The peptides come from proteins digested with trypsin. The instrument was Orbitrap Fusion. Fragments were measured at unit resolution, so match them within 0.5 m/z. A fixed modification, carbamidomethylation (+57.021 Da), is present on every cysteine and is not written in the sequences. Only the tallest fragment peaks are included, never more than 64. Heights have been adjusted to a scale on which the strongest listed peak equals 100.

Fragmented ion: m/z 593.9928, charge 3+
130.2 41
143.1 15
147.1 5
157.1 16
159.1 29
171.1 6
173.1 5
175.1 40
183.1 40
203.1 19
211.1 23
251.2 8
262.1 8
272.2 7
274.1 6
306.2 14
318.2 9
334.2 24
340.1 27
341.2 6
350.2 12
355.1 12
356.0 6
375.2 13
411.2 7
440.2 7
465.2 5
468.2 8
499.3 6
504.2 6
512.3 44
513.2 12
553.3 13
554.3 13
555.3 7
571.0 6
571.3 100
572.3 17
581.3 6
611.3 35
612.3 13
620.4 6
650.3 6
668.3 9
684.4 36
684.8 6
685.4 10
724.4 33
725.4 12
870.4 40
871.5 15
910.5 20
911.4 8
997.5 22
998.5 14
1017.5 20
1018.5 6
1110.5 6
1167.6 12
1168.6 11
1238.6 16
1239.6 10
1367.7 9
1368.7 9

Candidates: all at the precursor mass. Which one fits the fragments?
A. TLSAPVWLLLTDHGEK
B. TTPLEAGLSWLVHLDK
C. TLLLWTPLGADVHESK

The answer is B, TTPLEAGLSWLVHLDK.

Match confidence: 0.99
Fragment assignments:
y1: 147.1
Imm-W: 159.1
a2: 175.1
b2: 203.1
y2: 262.1
a3: 272.2
y5 2+: 306.2
y3: 375.2
y8 2+: 499.3
y4: 512.3
y4 isotope: 513.2
y5: 611.3
y5 isotope: 612.3
y12 2+: 684.4
y6: 724.4
y6 isotope: 725.4
b9: 870.4
b9 isotope: 871.5
y7: 910.5
y7 isotope: 911.4
y8: 997.5
y8 isotope: 998.5
y9: 1110.5
y10: 1167.6
y10 isotope: 1168.6
y11: 1238.6
y11 isotope: 1239.6
y12: 1367.7
y12 isotope: 1368.7